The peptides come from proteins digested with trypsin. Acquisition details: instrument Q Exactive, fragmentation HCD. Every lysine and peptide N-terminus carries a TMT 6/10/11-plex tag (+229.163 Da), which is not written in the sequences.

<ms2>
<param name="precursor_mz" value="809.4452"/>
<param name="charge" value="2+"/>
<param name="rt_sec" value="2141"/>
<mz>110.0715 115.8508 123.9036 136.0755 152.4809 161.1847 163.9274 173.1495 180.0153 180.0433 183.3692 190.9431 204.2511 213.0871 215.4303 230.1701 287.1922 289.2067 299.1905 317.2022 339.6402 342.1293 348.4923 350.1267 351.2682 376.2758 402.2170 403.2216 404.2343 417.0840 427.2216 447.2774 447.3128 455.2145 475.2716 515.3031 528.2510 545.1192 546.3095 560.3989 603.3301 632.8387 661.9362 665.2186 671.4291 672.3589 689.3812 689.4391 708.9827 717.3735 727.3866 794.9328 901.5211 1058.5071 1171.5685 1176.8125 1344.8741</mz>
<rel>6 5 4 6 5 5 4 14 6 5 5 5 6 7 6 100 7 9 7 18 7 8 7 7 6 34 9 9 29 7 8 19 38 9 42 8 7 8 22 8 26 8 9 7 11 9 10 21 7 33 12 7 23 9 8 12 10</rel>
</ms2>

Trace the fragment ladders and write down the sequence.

The precursor ion at m/z 809.4452 carries charge 2+, so its neutral mass is 1616.876 Da.

y series | from C-terminus | start H2O + H+ (19.018):
y1 376.2758: +357.2580 = K(+229.16)
y2 447.3128: +71.0370 = A
y3 560.3989: +113.0861 = L/I
y4 689.4391: +129.0402 = E
y6 901.5211: +212.0820 = a gap (could be D + P, in either order)
From: last y ion; to: whole peptide (MH+); difference: 716.36 = a gap (residues unknown)

b series, reading in from the N-terminus, initial value a proton (1.007):
b1 317.2022: +316.1949 = S with the terminal +229.16
b2 404.2343: +87.0321 = S
b3 475.2716: +71.0373 = A
b4 546.3095: +71.0379 = A
b5 603.3301: +57.0206 = G
b6 717.3735: +114.0434 = N

That gives SSAAGN[212.0820]ELAK; these steps do not settle the rest. L = Leu or Ile.

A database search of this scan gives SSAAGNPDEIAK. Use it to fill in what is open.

PD weighs 212.080, for the gap of 212.0820.
The whole peptide comes to 1616.878 Da, against 1616.876 measured.

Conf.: 0.99
Peak annotations:
- internal PD, 213.0871
- whole tag, 230.1701
- a1, 289.2067
- b1, 317.2022
- internal PDE, 342.1293
- y1, 376.2758
- b2, 404.2343
- a3, 447.2774
- y2, 447.3128
- internal PDEI, 455.2145
- b3, 475.2716
- b4, 546.3095
- y3, 560.3989
- b5, 603.3301
- y4-H2O, 671.4291
- a6, 689.3812
- y4, 689.4391
- b6, 717.3735
- y6, 901.5211